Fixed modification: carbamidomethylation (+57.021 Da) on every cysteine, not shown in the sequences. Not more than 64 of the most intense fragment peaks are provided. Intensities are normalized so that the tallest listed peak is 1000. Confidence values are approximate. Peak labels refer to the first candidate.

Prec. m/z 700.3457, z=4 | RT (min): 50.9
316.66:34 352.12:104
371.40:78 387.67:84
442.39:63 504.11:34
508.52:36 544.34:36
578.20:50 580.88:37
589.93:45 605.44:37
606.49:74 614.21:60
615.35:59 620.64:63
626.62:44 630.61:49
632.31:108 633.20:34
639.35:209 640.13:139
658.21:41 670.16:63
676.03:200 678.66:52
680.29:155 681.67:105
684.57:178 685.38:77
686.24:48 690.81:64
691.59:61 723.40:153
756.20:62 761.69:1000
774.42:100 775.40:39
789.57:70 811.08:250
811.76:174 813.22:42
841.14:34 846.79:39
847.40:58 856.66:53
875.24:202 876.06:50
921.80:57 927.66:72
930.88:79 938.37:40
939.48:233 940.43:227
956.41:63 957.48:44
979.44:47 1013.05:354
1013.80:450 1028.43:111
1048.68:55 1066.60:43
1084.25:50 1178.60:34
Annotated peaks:
| m/z | ion |
|---|---|
| 680.29 | y5 |
| 761.69 | y12++ |
| 811.08 | y13++ +V |
| 875.24 | y14++ +Q |
| 939.48 | y15++ +E |
| 1013.05 | y16++ +M[Oxidation] |
| 676.03 | y16+++ |
| 1048.68 | y17++ +A |
| 1084.25 | y18++ +A |
| 723.40 | y18+++ |
| 504.11 | b5 |
| 632.31 | b6 +Q |
| 774.42 | b8 +AA |
| 387.67 | b8++ |
| 1178.60 | b11 +M[Oxidation]EQ |
| 639.35 | b12++ +V |
| 811.76 | b15-H2O++ |
| 633.20 | b6 isotope |
| 775.40 | b8 isotope |
Match: LM[Oxidation]TAAQAAM[Oxidation]EQVYEAEYVSLHVRR (prob. 99%)
Modifications: oxidation on M2 and oxidation on M9; Chemical formula: C120H192N34O39S2; Calculated mass: 2797.3527 Da; Mass error: +0.3 ppm; Order not shown by the fragments: L1-A5, Y13-S19, L20-R24

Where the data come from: The sample material stems from Arabidopsis thaliana. Sample details: material: leaf; time: 6 weeks after germination; medium: soil, short-day; extract: Strep-Tactin XT affinity pull-down eluate. The digesting enzyme was trypsin. Fragmentation: CID; instrument: Q Exactive HF. The fragment scans are low resolution (about ±0.5 m/z).